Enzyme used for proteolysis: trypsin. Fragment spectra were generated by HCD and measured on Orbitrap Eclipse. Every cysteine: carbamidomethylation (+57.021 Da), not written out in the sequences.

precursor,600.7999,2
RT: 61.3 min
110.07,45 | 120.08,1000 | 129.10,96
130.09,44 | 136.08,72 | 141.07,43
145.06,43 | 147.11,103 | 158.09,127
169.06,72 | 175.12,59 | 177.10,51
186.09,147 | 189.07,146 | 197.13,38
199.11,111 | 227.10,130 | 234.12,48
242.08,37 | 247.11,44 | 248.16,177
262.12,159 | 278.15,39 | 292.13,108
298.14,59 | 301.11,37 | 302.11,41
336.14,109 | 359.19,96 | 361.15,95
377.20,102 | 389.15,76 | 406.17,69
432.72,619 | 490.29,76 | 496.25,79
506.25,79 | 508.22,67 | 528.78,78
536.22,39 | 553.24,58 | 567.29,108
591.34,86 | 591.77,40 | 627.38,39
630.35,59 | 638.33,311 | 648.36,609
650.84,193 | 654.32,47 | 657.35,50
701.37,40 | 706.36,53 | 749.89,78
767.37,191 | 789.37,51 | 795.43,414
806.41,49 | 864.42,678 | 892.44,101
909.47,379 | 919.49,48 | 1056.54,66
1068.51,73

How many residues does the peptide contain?
Its length is 11 residues.

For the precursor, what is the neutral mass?
Evaluating 2 × (m/z − 1.00728) gives 1199.585 Da.

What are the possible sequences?
1. SGFNFGTIETK (99%)

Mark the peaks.
120.08 (F immonium), 648.36 (y6), 795.43 (y7), 909.47 (y8), 248.16 (y2), 262.12 (int FN), 292.13 (b3), 147.11 (y1), 377.20 (y3), 892.44 (y8-NH3), 129.10 (y1-H2O), 359.19 (y3-H2O), 591.34 (y5), 490.29 (y4), 389.15 (b4-NH3), 406.17 (b4), 1056.54 (y9), 630.35 (y6-H2O), 553.24 (b5), 234.12 (int FN-CO), 130.09 (y1-NH3), 145.06 (b2), 536.22 (b5-NH3)
Probable second peptide in the scan: MGFPEAASSFR [z=2] - 175.12 (y1), 189.07 (b2), 336.14 (b3), 496.25 (y4), 567.29 (y5), 638.33 (y6), 767.37 (y7), 864.42 (y8), 1068.51 (y10)